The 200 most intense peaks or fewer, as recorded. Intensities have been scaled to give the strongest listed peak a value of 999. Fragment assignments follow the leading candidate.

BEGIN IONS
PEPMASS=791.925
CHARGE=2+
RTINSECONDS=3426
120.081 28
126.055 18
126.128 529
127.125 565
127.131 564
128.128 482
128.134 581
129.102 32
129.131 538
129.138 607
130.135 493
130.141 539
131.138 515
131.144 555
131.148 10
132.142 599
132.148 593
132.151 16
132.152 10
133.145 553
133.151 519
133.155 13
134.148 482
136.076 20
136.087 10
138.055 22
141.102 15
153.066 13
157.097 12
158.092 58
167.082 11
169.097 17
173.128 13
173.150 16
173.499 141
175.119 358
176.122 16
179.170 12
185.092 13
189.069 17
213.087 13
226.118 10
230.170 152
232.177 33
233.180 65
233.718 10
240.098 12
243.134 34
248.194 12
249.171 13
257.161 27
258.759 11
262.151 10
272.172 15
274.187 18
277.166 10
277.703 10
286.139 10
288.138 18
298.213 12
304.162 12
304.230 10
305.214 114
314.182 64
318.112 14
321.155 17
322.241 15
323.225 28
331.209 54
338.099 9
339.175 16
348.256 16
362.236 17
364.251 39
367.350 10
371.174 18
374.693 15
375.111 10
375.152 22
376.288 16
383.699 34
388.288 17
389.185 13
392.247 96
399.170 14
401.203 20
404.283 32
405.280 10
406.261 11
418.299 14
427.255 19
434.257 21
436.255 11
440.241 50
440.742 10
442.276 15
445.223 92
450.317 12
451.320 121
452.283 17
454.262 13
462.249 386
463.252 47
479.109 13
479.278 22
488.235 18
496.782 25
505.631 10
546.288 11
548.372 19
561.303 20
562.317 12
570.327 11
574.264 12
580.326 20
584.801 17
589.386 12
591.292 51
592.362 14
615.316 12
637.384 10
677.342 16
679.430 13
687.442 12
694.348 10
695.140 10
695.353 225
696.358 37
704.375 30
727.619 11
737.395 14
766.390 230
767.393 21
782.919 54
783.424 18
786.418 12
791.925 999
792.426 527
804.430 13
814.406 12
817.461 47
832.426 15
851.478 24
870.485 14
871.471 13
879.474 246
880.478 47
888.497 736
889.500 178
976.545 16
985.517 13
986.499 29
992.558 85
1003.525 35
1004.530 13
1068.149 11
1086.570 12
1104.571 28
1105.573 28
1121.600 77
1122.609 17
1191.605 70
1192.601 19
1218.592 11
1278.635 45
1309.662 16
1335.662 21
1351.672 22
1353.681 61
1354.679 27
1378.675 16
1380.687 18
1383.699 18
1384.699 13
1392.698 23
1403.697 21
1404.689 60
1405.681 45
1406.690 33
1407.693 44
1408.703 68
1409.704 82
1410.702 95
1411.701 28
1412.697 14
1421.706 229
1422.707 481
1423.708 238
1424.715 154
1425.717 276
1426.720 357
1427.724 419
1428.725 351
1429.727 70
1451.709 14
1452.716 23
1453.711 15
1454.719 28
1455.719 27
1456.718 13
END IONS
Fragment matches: 175.119 -> y1 +R; 274.187 -> y2 +V; 331.209 -> y3 +G; 462.249 -> y4 +M; 591.292 -> y5 +E; 704.375 -> y6 +I; 817.461 -> y7 +L; 888.497 -> y8 +A; 1003.525 -> y9 +D; 1104.571 -> y10 +T; 1191.605 -> y11 +S; 392.247 -> b1 +(tmtpro)-S; 479.278 -> b2 +S; 580.326 -> b3 +T; 695.353 -> b4 +D; 766.390 -> b5 +A; 879.474 -> b6 +L; 992.558 -> b7 +I; 1121.600 -> b8 +E; 1309.662 -> b10 +MG; 158.092 -> y1-NH3; 257.161 -> y2-NH3; 314.182 -> y3-NH3; 445.223 -> y4-NH3; 574.264 -> y5-NH3; 870.485 -> y8-H2O; 871.471 -> y8-NH3; 985.517 -> y9-H2O; 986.499 -> y9-NH3; 1086.570 -> y10-H2O; 562.317 -> b3-H2O; 677.342 -> b4-H2O; 364.251 -> a1; 851.478 -> a6; 782.919 -> p-H2O++; 791.925 -> p++; 129.102 -> internal GV-CO; 157.097 -> internal GV; 189.069 -> internal MG; 243.134 -> internal IE; 288.138 -> internal MGV; 298.213 -> internal ALI; 318.112 -> internal EMG; 375.152 -> internal STDA; 401.203 -> internal TDAL; 427.255 -> internal ALIE; 305.214 -> tag ion; 126.128 -> tag reporter; 127.125 -> tag reporter; 127.131 -> tag reporter; 128.128 -> tag reporter; 128.134 -> tag reporter; 129.131 -> tag reporter; 129.138 -> tag reporter; 130.135 -> tag reporter; 130.141 -> tag reporter; 131.138 -> tag reporter; 131.144 -> tag reporter; 131.148 -> tag reporter; 132.142 -> tag reporter; 132.148 -> tag reporter; 132.151 -> tag reporter; 132.152 -> tag reporter; 133.145 -> tag reporter; 133.151 -> tag reporter; 133.155 -> tag reporter; 134.148 -> tag reporter; 176.122 -> y1 isotope; 463.252 -> y4 isotope; 696.358 -> b4 isotope; 767.393 -> b5 isotope; 783.424 -> p-H2O++ isotope; 792.426 -> p++ isotope; 880.478 -> b6 isotope; 889.500 -> y8 isotope; 1004.530 -> y9 isotope; 1105.573 -> y10 isotope; 1122.609 -> b8 isotope; 1192.601 -> y11 isotope
Potential peptides: {"(tmtpro)-SSTDALIEMGVR": "99%"}
Calculated monoisotopic mass: 1581.8357 Da | Backbone bonds with an ion: 11 of 11 | From protein: HECT and RLD domain containing E3 ubiquitin protein ligase family member 1 (Herc1, A0A0G2JTT6)

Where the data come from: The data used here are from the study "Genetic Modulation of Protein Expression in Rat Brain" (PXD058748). The sample is from Rattus norvegicus. Sample details: material: whole brain. The peptides result from digestion with trypsin. Acquisition details: instrument Orbitrap Fusion, fragmentation HCD.